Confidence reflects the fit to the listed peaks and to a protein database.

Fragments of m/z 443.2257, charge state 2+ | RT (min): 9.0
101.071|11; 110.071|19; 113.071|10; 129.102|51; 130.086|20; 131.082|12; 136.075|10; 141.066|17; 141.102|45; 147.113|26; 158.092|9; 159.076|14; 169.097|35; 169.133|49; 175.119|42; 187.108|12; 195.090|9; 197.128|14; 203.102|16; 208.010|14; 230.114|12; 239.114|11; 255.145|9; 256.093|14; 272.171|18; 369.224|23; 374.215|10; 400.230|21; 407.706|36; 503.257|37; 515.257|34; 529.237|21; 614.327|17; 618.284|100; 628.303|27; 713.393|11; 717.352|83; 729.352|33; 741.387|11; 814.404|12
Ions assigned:
Imm-Q 101.071
a2 141.102
y1-17 158.092
b2 169.097
int. PV-28 169.133
y1 175.119
int. PV 197.128
y3 374.215
y7^2+ 407.706
y4 503.257
y5 618.284
y6 717.352
y7 814.404
Peptide: APVDEQAR (confidence 99%)
Calculated mass: 884.4352 Da; Share of listed intensity explained: 49%; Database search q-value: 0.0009; Precursor neutral mass: 884.437 Da; Order taken from the database: Q6-A7

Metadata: Proteins were proteolysed with trypsin. Measurements were performed with Q Exactive as the instrument.